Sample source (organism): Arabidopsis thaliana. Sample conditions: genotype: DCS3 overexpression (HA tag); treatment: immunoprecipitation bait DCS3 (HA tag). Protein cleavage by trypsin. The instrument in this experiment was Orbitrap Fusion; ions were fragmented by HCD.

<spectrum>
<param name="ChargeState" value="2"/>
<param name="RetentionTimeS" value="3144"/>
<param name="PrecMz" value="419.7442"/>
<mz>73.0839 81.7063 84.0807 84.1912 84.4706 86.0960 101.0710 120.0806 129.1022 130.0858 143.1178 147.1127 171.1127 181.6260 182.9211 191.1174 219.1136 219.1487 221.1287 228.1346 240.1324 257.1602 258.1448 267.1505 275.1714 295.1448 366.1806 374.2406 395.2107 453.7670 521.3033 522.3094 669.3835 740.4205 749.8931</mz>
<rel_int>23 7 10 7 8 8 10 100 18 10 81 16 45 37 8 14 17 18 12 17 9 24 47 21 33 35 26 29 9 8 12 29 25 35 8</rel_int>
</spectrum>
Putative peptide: VAFFVQK
Confidence: very strong
PTMs: none
Elemental formula: C42H63N9O9
Calculated monoisotopic mass: 837.4749 Da
Precursor error: -1.2 ppm
Intensity explained: 69%
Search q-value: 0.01
Observed mass: 837.474 Da
Order taken from the database: V1-A2
Assignments: 120.0806 imm(F), 143.1178 a2, 258.1448 y2-NH3, 171.1127 b2, 295.1448 internal FF, 275.1714 y2, 374.2406 y3, 366.1806 internal AFF, 257.1602 y2-H2O, 267.1505 internal FF-CO, 129.1022 y1-H2O, 219.1136 internal AF, 228.1346 internal VQ, 147.1127 y1, 191.1174 internal AF-CO, 521.3033 y4, 101.0710 imm(Q), 130.0858 y1-NH3, 84.0807 imm(K-NH3)